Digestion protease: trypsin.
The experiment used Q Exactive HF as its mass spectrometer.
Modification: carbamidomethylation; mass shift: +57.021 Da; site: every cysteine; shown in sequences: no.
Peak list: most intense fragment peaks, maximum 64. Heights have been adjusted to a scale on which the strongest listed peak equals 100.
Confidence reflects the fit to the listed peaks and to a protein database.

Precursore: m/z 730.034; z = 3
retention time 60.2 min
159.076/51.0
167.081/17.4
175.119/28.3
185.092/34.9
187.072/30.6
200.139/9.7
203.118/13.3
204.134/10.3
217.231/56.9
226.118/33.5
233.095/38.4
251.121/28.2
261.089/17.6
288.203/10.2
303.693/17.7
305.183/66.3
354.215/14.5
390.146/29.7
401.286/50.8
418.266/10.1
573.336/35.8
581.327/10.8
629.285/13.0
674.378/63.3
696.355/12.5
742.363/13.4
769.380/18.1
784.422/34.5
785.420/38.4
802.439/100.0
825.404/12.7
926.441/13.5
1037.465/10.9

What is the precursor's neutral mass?
Subtract 1.00728 from the m/z and multiply the result by 3: 2187.080 Da.

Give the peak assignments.
175.12: y1 +R
288.20: y2 +L
401.29: y3 +L
573.34: y5 +GD
674.38: y6 +T
802.44: y7 +Q
187.07: b2 +DA
251.12: b5²⁺ +ADK
629.29: b6 +Q
742.36: b7 +L
784.42: y7-H2O
785.42: y7-NH3
159.08: a2

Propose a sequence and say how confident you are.
DAADKQLNTSDNIQTGDLLR
Posterior probability: 0.99
Could also be: -
Probably co-isolated: EMFMNPQKQETEDYITGK, charge 3, m/z 730.33; its peaks: y2 204.13, b2 261.09, y3 305.18, y4 418.27, y5 581.33, y6 696.36, y8 926.44